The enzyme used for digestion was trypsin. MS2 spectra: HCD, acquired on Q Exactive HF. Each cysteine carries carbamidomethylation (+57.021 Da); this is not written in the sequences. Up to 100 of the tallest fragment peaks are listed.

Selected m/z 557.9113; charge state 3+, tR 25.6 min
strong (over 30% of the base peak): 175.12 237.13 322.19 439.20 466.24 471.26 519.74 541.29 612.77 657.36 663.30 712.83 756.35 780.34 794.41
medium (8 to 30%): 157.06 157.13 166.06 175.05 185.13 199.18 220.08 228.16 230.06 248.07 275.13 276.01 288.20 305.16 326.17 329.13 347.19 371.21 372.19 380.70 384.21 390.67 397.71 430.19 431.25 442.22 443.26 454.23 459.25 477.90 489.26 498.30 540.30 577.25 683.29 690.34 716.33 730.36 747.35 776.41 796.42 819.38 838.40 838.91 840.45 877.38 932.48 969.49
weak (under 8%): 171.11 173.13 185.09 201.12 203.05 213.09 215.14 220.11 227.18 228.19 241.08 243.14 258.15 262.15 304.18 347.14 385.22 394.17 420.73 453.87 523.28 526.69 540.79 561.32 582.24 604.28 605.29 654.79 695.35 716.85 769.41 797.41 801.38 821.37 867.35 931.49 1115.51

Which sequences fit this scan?
CSVTADYDRDGAWR (secure, 99%)

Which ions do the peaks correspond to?
y1 = 175.12 | y4 = 489.26 | y6++ = 380.70 | y8++ = 519.74 | y9++ = 577.25 | y10++ = 612.77 | y11++ = 663.30 | y12++ = 712.83 | y13++ = 756.35 | b2 = 248.07 | b3 = 347.14 | y6-NH3++ = 372.19 | y11-NH3++ = 654.79 | y13-H2O++ = 747.35 | b2-H2O = 230.06 | b3-H2O = 329.13 | a2 = 220.08

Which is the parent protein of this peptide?
Fibronectin type-II domain-containing protein (A0A3Q2I063), residues 127 to 140 (other genes whose proteins hold it: 3).

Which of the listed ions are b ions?
b2 and b3.

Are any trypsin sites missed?
Yes: after R9 (1 in all).

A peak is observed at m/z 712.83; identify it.
Ion: y12++. m/z: 712.83. Corresponds to the last 12 residues (VTADYDRDGAWR), charge 2+.